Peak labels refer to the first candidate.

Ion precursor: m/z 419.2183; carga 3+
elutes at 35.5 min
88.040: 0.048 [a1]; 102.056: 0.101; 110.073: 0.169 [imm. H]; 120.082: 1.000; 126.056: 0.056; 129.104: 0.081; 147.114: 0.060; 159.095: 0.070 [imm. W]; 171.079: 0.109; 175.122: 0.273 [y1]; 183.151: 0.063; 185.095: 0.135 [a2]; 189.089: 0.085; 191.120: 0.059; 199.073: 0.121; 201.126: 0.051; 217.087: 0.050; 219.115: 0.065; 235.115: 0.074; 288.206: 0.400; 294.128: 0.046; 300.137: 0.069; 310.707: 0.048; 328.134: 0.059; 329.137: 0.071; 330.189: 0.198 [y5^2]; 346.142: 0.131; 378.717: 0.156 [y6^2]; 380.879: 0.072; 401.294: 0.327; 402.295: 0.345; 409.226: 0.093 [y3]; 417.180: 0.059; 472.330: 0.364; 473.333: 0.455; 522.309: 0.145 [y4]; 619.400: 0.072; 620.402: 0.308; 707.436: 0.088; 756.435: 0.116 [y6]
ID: DPWTPHLYAR
Posterior probability: 99%
Competing matches: n/a
Molecular formula: C59H82N16O15; Explained intensity: 22%; Taxon: Homo sapiens; Measured neutral mass: 1254.633 Da; Cleavage: one end was not made by the enzyme

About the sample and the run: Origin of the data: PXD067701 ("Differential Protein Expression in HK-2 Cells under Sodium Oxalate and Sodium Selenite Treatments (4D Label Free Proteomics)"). In terms of species, the sample is from Homo sapiens. Sample conditions: strain: HK-2; material: cells; treatment: sodium oxalate. For digestion, trypsin was used. Measured on Q Exactive (HCD).